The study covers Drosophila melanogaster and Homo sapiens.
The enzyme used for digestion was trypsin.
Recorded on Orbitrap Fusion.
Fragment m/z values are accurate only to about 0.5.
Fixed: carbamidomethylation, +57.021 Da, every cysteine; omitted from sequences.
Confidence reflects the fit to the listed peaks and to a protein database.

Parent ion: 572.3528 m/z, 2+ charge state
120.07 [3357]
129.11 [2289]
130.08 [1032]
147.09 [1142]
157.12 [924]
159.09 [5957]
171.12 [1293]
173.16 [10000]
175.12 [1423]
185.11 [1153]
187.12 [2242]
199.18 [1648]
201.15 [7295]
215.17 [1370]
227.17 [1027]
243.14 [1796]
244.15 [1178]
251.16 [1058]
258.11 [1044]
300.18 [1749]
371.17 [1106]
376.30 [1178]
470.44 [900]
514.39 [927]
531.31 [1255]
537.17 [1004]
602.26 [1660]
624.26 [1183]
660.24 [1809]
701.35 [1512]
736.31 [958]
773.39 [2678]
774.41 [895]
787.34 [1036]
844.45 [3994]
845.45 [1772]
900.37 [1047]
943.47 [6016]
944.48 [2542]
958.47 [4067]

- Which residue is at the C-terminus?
  Lysine (K)

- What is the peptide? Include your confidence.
  TVVAIETLAVK (99%)

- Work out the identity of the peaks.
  [(173.16, "a(2)"), (201.15, "b(2)"), (943.47, "y(9)"), (844.45, "y(8)"), (773.39, "y(7)"), (944.48, "y(9) iso1"), (129.11, "y(1)-H2O"), (660.24, "y(6)"), (845.45, "y(8) iso1"), (300.18, "b(3)"), (531.31, "y(5)"), (147.09, "y(1)"), (371.17, "b(4)"), (774.41, "y(7) iso1")]

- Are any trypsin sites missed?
  No.